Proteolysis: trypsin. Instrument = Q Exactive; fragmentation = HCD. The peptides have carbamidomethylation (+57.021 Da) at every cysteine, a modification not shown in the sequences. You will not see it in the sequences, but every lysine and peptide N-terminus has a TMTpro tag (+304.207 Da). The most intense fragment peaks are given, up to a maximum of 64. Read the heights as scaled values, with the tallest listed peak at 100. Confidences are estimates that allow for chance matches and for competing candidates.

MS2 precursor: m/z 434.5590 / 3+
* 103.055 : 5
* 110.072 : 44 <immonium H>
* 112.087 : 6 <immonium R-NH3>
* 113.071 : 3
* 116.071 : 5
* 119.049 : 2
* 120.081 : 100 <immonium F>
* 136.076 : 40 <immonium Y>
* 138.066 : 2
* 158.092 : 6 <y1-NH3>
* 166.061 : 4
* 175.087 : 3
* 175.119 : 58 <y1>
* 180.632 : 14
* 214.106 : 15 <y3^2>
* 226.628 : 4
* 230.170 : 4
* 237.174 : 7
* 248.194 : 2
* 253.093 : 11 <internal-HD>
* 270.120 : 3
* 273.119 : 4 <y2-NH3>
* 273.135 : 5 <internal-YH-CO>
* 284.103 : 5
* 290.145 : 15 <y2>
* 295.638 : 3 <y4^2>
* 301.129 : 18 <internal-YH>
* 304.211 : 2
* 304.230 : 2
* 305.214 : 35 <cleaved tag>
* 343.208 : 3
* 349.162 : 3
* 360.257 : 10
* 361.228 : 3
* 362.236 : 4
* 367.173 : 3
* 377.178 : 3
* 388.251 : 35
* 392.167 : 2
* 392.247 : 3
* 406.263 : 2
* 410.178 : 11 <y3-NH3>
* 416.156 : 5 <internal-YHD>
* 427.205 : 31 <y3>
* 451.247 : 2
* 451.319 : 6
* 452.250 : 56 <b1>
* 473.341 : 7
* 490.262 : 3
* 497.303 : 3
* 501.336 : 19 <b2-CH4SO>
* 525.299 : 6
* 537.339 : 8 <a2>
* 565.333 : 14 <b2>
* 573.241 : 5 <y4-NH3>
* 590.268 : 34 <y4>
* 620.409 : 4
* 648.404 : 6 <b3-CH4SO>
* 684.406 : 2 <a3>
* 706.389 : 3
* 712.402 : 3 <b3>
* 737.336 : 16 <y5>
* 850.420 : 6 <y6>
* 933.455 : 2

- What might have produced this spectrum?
  M[+15.9949]LFYHDR [very strong]

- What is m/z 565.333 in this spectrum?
  m/z 565.333: b2, the first 2 residues (ML), charge 1+.